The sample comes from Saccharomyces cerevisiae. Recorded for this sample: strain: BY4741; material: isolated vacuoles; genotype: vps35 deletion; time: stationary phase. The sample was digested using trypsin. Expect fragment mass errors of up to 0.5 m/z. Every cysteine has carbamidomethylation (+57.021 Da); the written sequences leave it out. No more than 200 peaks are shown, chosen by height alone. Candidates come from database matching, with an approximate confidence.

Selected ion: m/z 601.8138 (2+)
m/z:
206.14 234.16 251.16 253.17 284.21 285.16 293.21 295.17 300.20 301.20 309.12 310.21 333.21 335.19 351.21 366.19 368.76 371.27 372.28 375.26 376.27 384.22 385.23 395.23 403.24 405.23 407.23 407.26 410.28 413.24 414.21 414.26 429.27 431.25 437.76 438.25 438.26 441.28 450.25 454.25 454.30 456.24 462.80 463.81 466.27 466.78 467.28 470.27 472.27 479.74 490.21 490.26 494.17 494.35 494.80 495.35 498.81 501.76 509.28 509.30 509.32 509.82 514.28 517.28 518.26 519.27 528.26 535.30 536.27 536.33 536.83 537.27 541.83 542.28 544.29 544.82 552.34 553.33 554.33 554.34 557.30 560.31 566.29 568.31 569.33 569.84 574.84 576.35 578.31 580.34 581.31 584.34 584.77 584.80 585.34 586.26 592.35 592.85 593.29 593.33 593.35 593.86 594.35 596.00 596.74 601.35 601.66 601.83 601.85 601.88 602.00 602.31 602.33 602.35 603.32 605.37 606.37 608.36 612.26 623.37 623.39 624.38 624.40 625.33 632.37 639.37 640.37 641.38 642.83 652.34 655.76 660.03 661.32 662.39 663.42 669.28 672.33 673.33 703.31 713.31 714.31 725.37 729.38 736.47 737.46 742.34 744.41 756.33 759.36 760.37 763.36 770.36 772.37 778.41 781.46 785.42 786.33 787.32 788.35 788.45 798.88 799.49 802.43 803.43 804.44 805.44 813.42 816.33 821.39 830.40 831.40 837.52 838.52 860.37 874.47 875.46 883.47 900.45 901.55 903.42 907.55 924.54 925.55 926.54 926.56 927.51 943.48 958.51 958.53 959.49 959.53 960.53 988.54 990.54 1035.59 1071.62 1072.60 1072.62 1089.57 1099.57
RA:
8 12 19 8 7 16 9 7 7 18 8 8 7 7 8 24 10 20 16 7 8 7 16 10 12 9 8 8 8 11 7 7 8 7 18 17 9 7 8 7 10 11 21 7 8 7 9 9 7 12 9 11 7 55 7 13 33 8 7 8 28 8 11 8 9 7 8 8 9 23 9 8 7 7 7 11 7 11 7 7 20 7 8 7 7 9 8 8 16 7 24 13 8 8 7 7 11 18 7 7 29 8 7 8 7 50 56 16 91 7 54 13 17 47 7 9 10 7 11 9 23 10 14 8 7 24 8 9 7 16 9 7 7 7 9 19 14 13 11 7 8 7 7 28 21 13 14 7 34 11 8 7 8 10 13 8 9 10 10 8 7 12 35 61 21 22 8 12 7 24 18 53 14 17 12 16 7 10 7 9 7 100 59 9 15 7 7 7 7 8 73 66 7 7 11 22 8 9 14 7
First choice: MFSTLEPLHK, 99%
Modified residues: none | Chemical formula: C55H87N13O15S | Monoisotopic mass: 1201.6165 Da | Precursor mass error: -2.9 ppm | Protein match: Serine/threonine-protein kinase TOR1 (TOR1, P35169) | Protein positions: 1984-1993
What each peak is:
- y2 +HK, 284.21
- y4 +PL, 494.35
- y5 +E, 623.39
- y6 +L, 736.47
- y7 +T, 837.52
- y8 +S, 924.54
- y9 +F, 1071.62
- b3 +MFS, 366.19
- b4 +T, 467.28
- b5 +L, 580.34
- y5-H2O, 605.37
- y5-NH3, 606.37
- y8-NH3, 907.55
- a2, 251.16
- p-H2O++, 592.85
- y5 isotope, 624.38
- y7 isotope, 838.52
- y8 isotope, 925.55
- y9 isotope, 1072.60